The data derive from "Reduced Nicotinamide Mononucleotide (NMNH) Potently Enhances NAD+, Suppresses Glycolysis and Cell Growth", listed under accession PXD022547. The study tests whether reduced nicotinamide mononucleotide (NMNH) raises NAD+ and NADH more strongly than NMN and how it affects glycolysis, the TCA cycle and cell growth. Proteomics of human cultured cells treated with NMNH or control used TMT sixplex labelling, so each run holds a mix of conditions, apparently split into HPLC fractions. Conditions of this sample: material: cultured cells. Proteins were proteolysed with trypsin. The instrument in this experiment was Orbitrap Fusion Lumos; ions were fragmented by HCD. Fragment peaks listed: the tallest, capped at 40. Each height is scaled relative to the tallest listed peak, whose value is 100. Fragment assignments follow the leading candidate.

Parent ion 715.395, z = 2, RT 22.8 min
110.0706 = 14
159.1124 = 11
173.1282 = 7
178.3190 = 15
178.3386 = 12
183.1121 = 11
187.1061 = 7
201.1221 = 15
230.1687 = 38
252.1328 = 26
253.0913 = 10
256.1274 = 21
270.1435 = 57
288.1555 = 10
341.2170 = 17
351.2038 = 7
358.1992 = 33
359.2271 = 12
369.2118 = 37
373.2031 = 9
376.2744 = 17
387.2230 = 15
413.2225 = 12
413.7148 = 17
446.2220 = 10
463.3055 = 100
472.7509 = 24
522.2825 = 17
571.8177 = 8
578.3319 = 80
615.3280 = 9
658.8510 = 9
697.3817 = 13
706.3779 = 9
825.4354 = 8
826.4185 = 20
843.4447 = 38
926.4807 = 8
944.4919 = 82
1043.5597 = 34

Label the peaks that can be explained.
y1 at 376.27, y2 at 463.31, y3 at 578.33, y5 at 843.44, y6 at 944.49, y6 2+ at 472.75, y7 at 1043.56, y7 2+ at 522.28, y8 2+ at 571.82, y9 2+ at 615.33, y10 2+ at 658.85, b2 at 201.12, b3 at 288.16, b4 at 387.22, y5-H2O at 825.44, y5-NH3 at 826.42, y5-H2O 2+ at 413.22, y5-NH3 2+ at 413.71, y6-H2O at 926.48, b2-H2O at 183.11, b3-H2O at 270.14, b4-H2O at 369.21, b7-H2O at 697.38, a2 at 173.13, a4 at 359.23, precursor-H2O 2+ at 706.38, int SV-CO at 159.11, int SV at 187.11, int HD at 253.09, int SSVV at 373.20, Imm-H at 110.07, whole tag at 230.17

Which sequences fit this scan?
- LSSVVTQHDSK[TMT6plex] [99%]

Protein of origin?
Tyrosine--tRNA ligase, cytoplasmic (YARS1, P54577), residues 136 to 146.